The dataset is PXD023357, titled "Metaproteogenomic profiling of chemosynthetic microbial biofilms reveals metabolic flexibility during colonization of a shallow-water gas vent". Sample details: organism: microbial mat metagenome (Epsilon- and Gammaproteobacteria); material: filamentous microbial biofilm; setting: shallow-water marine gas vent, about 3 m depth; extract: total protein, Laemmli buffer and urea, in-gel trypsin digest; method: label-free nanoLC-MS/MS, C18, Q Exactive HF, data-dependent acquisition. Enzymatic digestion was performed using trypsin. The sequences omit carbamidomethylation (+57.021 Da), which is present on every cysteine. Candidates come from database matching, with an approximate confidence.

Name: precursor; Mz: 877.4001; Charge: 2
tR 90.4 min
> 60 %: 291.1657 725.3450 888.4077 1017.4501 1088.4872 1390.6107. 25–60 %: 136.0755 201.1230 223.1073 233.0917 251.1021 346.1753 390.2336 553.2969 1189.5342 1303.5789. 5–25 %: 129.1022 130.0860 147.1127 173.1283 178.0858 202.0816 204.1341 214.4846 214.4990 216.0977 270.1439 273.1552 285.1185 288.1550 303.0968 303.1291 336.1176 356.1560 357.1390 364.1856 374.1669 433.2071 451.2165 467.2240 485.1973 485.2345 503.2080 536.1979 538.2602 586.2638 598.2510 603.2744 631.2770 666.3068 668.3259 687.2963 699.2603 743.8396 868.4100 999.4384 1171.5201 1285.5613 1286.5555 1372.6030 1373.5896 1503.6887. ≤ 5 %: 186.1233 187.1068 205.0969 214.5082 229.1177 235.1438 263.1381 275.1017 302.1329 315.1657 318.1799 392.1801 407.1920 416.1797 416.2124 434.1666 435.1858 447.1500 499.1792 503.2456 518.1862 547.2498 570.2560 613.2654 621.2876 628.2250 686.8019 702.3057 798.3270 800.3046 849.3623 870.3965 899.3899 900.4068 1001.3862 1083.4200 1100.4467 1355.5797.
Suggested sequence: YSISNTAEYGDYVSGK
Confidence: confident, 99%
Chemical formula: C77H112N18O29
Theoretical neutral mass: 1752.7843 Da
Precursor error: +0.8 ppm
Matched intensity: 86%
Bonds covered: 14 of 15
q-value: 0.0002
Residues the ladder does not order: Y1-S2
Fragment ions:
  147.1127 y1
  204.1341 y2
  291.1657 y3
  390.2336 y4
  553.2969 y5
  668.3259 y6
  725.3450 y7
  888.4077 y8
  1017.4501 y9
  1088.4872 y10
  1189.5342 y11
  1303.5789 y12
  1390.6107 y13
  1503.6887 y14
  251.1021 b2
  364.1856 b3
  451.2165 b4
  666.3068 b6
  129.1022 y1-H2O
  130.0860 y1-NH3
  186.1233 y2-H2O
  187.1068 y2-NH3
  273.1552 y3-H2O
  870.3965 y8-H2O
  999.4384 y9-H2O
  1171.5201 y11-H2O
  586.2638 y11-H2O++
  1285.5613 y12-H2O
  1286.5555 y12-NH3
  1372.6030 y13-H2O
  1373.5896 y13-NH3
  686.8019 y13-H2O++
  687.2963 y13-NH3++
  743.8396 y14-NH3++
  233.0917 b2-H2O
  346.1753 b3-H2O
  433.2071 b4-H2O
  547.2498 b5-H2O
  849.3623 b8-NH3
  223.1073 a2
  173.1283 internal SI-CO
  201.1230 internal SI
  202.0816 internal SN
  216.0977 internal NT
  235.1438 internal YV-CO
  263.1381 internal YV
  270.1439 internal SIS-H2O
  285.1185 internal SNT-H2O
  288.1550 internal SIS
  302.1329 internal TAE
  303.1291 internal SNT
  315.1657 internal ISN
  336.1176 internal YGD
  374.1669 internal SNTA
  407.1920 internal YVSG
  416.1797 internal NTAE
  416.2124 internal ISNT
  435.1858 internal GDYV
  499.1792 internal YGDY
  136.0755 immonium Y